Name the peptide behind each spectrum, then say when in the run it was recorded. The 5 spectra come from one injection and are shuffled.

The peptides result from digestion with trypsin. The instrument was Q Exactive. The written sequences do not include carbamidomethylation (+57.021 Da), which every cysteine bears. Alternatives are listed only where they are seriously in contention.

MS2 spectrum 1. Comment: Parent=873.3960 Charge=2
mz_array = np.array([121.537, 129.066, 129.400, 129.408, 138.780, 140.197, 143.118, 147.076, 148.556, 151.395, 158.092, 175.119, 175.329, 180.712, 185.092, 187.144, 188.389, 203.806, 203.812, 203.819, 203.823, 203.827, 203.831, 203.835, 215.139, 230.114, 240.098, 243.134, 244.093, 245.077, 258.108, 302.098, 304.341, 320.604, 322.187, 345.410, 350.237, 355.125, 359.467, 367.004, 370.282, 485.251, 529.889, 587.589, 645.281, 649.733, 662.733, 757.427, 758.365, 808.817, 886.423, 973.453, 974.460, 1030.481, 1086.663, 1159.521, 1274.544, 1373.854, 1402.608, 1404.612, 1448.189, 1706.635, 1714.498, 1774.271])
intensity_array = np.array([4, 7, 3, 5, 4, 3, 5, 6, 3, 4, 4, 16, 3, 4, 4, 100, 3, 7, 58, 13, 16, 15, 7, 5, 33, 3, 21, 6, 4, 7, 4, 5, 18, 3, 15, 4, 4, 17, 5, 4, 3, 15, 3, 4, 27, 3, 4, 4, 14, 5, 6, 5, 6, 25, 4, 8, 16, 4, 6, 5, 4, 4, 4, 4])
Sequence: TLEQDEGSQICYFR - very strong, 99%
Peak assignments: y1-NH3 = 158.092 | y1 = 175.119 | a2 = 187.144 | b2 = 215.139 | int EQ-CO = 230.114 | int EQ-H2O = 240.098 | int LE = 243.134 | int QD = 244.093 | int DE = 245.077 | int EQ = 258.108 | int DEG = 302.098 | y2 = 322.187 | y3 = 485.251 | y4 = 645.281 | y5 = 758.365 | y6 = 886.423 | y7 = 973.453 | y8 = 1030.481 | y9 = 1159.521 | y10 = 1274.544 | y11 = 1402.608
Recorded at 62.9 min

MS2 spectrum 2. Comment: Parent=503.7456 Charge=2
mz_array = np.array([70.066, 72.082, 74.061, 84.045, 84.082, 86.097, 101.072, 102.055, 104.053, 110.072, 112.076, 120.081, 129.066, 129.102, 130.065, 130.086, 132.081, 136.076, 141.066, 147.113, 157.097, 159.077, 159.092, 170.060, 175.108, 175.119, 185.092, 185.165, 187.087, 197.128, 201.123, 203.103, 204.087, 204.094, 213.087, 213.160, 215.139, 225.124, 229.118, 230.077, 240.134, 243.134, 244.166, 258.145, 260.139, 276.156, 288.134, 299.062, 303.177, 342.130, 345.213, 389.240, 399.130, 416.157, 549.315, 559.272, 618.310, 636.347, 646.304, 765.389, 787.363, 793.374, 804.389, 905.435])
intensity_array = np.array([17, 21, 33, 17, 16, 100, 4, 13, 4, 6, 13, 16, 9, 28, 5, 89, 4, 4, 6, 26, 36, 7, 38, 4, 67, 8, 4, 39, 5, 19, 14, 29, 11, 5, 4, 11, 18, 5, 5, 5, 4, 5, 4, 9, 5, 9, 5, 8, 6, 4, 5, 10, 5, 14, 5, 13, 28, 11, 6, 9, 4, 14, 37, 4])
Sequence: TTWNDLEK - very strong, 99%
Peak assignments: a1 = 74.061 | imm. E-H2O = 84.045 | imm. K-NH3 = 84.082 | imm. L/I = 86.097 | imm. E = 102.055 | y1-H2O = 129.102 | y1-NH3 = 130.086 | y1 = 147.113 | imm. W = 159.092 | a2 = 175.108 | b2-H2O = 185.092 | int DL-CO = 201.123 | b2 = 203.103 | int LE-CO = 215.139 | int LE-H2O = 225.124 | int DL = 229.118 | int ND = 230.077 | int LE = 243.134 | y2-H2O = 258.145 | int TW-CO = 260.139 | y2 = 276.156 | int TW = 288.134 | y3 = 389.240 | int WND = 416.157 | y5 = 618.310 | y6-NH3 = 787.363 | y6 = 804.389 | y7 = 905.435
Recorded at 48.2 min

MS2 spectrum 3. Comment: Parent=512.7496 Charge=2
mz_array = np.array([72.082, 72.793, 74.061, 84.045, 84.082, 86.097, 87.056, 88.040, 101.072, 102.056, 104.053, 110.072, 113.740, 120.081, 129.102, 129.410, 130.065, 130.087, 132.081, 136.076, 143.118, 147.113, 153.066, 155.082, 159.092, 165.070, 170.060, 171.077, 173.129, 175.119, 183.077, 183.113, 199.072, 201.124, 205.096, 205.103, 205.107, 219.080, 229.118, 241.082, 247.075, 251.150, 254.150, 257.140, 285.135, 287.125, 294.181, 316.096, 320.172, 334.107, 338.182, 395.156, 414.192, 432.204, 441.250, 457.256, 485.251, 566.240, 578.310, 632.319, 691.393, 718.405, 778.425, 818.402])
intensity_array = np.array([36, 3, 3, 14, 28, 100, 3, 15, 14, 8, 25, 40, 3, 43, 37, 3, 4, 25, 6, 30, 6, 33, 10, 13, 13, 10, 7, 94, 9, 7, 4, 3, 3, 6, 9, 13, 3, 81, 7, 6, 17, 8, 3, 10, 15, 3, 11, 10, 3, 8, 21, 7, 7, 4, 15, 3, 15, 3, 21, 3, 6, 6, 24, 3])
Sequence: DMSIHFFK - very strong, 99%
Peak assignments: imm. K-NH3 = 84.082 | imm. L/I = 86.097 | a1 = 88.040 | imm. M = 104.053 | imm. H = 110.072 | imm. F = 120.081 | y1-H2O = 129.102 | y1-NH3 = 130.087 | y1 = 147.113 | int SI-CO = 173.129 | int SI-H2O = 183.113 | int SI = 201.124 | a2 = 219.080 | b2 = 247.075 | int IH = 251.150 | int HF-CO = 257.140 | int HF = 285.135 | y2 = 294.181 | b3-H2O = 316.096 | int SIH-H2O = 320.172 | b3 = 334.107 | int SIH = 338.182 | int HFF = 432.204 | y3 = 441.250 | int SIHF = 485.251 | b5-H2O = 566.240 | y4 = 578.310 | y5 = 691.393 | y6 = 778.425
Recorded at 68.2 min

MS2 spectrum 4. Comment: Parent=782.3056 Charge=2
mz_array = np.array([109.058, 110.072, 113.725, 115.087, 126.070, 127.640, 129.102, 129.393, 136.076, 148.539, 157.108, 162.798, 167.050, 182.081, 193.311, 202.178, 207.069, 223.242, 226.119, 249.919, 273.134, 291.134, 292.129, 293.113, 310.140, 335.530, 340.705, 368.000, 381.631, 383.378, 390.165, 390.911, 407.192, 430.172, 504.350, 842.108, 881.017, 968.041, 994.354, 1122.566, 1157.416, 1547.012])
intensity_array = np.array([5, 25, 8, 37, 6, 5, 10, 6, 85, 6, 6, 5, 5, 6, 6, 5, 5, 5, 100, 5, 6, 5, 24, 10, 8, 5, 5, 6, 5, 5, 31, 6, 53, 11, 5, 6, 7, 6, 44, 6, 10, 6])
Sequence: YEHYDNGDYPQY - very strong, 99%
Peak assignments: imm. H = 110.072 | imm. Y = 136.076 | y1 = 182.081 | int PQ = 226.119 | y2-H2O = 292.129 | b2 = 293.113 | y2 = 310.140 | y3-NH3 = 390.165 | y3 = 407.192 | b3 = 430.172 | b8 = 994.354 | b9 = 1157.416
Recorded at 49.0 min

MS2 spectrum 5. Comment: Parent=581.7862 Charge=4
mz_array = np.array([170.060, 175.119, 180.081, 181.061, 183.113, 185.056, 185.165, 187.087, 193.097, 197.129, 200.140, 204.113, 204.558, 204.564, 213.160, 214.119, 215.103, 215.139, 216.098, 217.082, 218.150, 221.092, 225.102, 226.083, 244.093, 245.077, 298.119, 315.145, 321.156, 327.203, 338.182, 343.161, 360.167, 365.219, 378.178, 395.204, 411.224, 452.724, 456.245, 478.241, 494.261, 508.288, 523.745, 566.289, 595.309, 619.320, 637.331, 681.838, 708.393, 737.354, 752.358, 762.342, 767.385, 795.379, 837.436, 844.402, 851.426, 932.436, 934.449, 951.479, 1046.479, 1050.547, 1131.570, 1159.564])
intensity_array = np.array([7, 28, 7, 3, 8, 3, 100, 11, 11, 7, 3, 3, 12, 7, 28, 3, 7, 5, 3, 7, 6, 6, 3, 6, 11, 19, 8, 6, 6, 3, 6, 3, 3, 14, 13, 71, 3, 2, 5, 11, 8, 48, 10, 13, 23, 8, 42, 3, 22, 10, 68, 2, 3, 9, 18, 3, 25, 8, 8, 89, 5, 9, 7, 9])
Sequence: GTYRPGYHGGIWQVDEIGYR - very strong, 99%
Peak assignments: y1 = 175.119 | int GY-CO = 193.097 | int VD = 215.103 | int DE-CO = 217.082 | int GY = 221.092 | int DE = 245.077 | int WQ = 315.145 | y2-NH3 = 321.156 | y2 = 338.182 | int QVD = 343.161 | y3-NH3 = 378.178 | y3 = 395.204 | b4 = 478.241 | y4 = 508.288 | b10(2+) = 523.745 | y5-H2O = 619.320 | y5 = 637.331 | b13(2+) = 737.354 | y6 = 752.358 | a7 = 767.385 | b7 = 795.379 | b15(2+) = 844.402 | y7 = 851.426 | b8 = 932.436 | b10 = 1046.479 | a11 = 1131.570 | b11 = 1159.564
Recorded at 66.5 min